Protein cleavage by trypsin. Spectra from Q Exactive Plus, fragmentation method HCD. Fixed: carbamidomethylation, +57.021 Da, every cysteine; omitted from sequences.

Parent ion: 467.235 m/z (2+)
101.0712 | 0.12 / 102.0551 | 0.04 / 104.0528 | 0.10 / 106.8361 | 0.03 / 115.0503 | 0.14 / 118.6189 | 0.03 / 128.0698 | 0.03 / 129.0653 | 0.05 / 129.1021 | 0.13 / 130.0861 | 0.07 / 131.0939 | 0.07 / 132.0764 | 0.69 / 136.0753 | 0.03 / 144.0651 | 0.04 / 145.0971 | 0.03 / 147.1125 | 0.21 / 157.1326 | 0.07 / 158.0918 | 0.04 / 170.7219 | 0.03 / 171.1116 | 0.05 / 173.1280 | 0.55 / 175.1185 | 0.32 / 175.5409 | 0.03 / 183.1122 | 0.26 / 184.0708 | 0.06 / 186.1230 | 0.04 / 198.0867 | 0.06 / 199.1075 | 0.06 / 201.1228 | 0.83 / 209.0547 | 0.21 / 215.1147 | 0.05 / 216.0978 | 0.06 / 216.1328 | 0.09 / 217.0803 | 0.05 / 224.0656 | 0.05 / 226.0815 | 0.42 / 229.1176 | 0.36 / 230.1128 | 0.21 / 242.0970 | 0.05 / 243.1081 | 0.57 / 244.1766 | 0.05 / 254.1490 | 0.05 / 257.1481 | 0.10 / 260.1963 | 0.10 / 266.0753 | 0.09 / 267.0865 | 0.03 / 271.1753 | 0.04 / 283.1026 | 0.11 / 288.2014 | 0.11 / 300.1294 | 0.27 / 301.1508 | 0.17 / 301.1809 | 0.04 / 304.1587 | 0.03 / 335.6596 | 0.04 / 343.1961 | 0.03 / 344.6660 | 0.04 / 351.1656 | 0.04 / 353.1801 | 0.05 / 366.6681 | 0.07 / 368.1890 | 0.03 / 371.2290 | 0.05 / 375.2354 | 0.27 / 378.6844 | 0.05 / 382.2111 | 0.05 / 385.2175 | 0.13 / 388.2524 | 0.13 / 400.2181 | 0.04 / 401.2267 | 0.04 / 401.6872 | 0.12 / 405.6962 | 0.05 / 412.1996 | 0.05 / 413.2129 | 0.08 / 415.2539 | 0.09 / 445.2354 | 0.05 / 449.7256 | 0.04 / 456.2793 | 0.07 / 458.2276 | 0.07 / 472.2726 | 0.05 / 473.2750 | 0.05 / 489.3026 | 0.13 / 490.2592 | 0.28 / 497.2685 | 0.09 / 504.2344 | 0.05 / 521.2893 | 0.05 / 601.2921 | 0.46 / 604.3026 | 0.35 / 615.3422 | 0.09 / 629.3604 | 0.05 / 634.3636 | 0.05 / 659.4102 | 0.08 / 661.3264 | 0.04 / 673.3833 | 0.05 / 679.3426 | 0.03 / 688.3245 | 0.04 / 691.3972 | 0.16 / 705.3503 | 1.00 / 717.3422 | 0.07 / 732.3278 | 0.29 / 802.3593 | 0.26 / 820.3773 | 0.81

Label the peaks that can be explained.
175.1185 is y1 +R, 288.2014 is y2 +L, 375.2354 is y3 +S, 490.2592 is y4 +D, 604.3026 is y5 +N, 705.3503 is y6 +T, 353.1801 is y6^2, 820.3773 is y7 +D, 229.1176 is b2 +LD, 158.0918 is y1-17, 271.1753 is y2-17, 688.3245 is y6-17, 344.6660 is y6-17^2, 802.3593 is y7-18, 401.6872 is y7-18^2, 201.1228 is a2, 458.2276 is prec-18^2

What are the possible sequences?
- LDTNDSLR [very high]
Apparently also in the isolation window: QNGLSSSLK (2+), giving 147.1125 is y1, 243.1081 is b2, 260.1963 is y2, 300.1294 is b3, 413.2129 is b4, 521.2893 is y5, 691.3972 is y7